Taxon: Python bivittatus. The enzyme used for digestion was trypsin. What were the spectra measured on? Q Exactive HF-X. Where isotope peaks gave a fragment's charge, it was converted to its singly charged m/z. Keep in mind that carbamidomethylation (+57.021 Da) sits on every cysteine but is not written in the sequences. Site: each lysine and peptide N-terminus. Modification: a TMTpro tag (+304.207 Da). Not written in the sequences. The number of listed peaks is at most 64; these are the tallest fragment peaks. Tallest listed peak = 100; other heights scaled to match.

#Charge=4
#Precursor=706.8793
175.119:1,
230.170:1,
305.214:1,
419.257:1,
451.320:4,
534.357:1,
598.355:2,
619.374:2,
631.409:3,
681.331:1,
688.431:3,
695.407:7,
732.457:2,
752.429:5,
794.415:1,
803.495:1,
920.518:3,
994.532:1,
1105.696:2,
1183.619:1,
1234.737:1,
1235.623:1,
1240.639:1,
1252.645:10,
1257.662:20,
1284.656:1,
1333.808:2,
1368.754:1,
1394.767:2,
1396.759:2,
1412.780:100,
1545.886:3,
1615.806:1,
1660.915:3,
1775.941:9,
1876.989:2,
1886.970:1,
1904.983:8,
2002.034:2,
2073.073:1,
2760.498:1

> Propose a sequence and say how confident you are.
KRPDEVPDDDEPAGPM(ox)K (very high)

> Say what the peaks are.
{"cleaved tag": 305.214, "y1": 451.320, "y2-CH4SO": 534.357, "y2": 598.355, "y3-CH4SO": 631.409, "y4-CH4SO": 688.431, "y3": 695.407, "y4": 752.429, "y6": 920.518, "b4": 1105.696, "b5": 1234.737, "b6": 1333.808, "b8": 1545.886, "b9": 1660.915, "b10": 1775.941, "a11": 1876.989, "b11-H2O": 1886.970, "b11": 1904.983, "b12": 2002.034, "b13": 2073.073}

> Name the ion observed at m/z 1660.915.
Peak m/z 1660.915 -> b9: the first 9 residues (KRPDEVPDD), charge 1+.